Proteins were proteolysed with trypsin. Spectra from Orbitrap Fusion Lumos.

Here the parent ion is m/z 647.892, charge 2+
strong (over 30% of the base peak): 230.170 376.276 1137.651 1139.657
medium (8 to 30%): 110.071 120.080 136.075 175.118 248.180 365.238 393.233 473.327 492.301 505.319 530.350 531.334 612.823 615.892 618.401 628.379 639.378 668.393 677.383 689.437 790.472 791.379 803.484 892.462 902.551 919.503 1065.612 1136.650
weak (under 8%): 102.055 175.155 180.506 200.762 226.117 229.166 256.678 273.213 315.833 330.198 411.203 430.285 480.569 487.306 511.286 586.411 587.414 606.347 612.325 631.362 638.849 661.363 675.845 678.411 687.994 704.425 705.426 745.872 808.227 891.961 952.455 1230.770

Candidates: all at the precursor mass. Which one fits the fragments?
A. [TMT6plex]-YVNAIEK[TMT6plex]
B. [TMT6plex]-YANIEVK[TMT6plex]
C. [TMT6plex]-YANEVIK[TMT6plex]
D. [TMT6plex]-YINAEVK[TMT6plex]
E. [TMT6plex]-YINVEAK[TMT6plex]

Choose A, [TMT6plex]-YVNAIEK[TMT6plex]. b and y ions that find a matching peak: 12 for A, 4 for B, 4 for C, 4 for D and 4 for E.

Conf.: 99%
Marked peaks:
376.276 y1 +K[TMT6plex]
505.319 y2 +E
618.401 y3 +I
689.437 y4 +A
803.484 y5 +N
902.551 y6 +V
393.233 b1 +[TMT6plex]-Y
492.301 b2 +V
606.347 b3 +N
677.383 b4 +A
790.472 b5 +I
919.503 b6 +E
487.306 y2-18
365.238 a1
639.378 p-17^2
102.055 immonium E
136.075 immonium Y
230.170 intact tag